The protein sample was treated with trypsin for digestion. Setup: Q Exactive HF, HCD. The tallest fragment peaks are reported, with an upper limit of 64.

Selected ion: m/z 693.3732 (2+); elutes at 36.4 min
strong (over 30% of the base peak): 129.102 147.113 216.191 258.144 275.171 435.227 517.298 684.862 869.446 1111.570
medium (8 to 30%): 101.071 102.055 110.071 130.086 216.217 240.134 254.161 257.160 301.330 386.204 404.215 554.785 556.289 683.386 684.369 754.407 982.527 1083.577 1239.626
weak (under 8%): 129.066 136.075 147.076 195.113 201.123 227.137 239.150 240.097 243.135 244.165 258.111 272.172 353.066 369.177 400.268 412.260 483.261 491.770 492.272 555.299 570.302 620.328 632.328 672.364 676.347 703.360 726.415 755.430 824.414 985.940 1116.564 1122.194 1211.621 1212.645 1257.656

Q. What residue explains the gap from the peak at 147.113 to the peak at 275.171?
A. Measured gap 128.058 versus residue mass 128.059: a match to glutamine (Q).

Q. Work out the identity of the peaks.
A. y1 +K at 147.11, y2 +Q at 275.17, y3 +E at 404.22, y4 +L at 517.30, y5 +D at 632.33, y6 +A at 703.36, b2 +PR at 254.16, b4 +QT at 483.26, b5 +S at 570.30, b6 +L at 683.39, b7 +A at 754.41, b8 +D at 869.45, b8(2+) at 435.23, b9 +L at 982.53, b9(2+) at 491.77, b10 +E at 1111.57, b10(2+) at 556.29, b11 +Q at 1239.63, b11(2+) at 620.33, y1-H2O at 129.10, y1-NH3 at 130.09, y2-H2O at 257.16, y2-NH3 at 258.14, y3-H2O at 386.20, a10 at 1083.58, prec-H2O(2+) at 684.37, prec-NH3(2+) at 684.86, int. SL at 201.12, int. LE at 243.14, imm. Q at 101.07, imm. E at 102.06, b9(2+) M+1 at 492.27

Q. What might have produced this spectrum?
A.
  PRQTSLADLEQK, probability 99%

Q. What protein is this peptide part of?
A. Protein bassoon (Bsn, O88737), residues 3154 to 3165.